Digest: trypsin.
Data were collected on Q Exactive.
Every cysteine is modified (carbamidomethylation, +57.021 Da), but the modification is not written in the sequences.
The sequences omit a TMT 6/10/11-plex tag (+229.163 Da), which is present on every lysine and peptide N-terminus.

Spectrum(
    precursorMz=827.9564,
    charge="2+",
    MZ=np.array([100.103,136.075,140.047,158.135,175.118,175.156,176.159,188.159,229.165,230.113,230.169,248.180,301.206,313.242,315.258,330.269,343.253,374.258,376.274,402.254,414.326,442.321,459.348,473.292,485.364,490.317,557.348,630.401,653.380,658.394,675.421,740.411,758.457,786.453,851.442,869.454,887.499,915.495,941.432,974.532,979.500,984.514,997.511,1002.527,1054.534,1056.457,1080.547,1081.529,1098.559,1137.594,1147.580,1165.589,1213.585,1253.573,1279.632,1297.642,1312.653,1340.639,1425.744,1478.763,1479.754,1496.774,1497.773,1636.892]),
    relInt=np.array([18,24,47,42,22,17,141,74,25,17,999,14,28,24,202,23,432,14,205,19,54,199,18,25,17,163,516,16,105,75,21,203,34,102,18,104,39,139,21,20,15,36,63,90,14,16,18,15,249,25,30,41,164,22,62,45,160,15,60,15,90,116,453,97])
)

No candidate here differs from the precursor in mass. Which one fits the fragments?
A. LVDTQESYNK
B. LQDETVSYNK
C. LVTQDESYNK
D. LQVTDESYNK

Option A, LVDTQESYNK.

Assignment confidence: high, 99%
Assignments: 136.075 [immonium Y]; 230.113 [int TQ]; 230.169 [intact tag]; 315.258 [a1]; 343.253 [b1]; 376.274 [y1]; 414.326 [a2]; 442.321 [b2]; 473.292 [y2-NH3]; 490.317 [y2]; 557.348 [b3]; 630.401 [a4]; 653.380 [y3]; 658.394 [b4]; 740.411 [y4]; 758.457 [a5]; 786.453 [b5]; 851.442 [y5-H2O]; 869.454 [y5]; 887.499 [a6]; 915.495 [b6]; 974.532 [a7]; 979.500 [y6-H2O]; 984.514 [b7-H2O]; 997.511 [y6]; 1002.527 [b7]; 1080.547 [y7-H2O]; 1081.529 [y7-NH3]; 1098.559 [y7]; 1137.594 [a8]; 1147.580 [b8-H2O]; 1165.589 [b8]; 1213.585 [y8]; 1279.632 [b9]; 1312.653 [y9]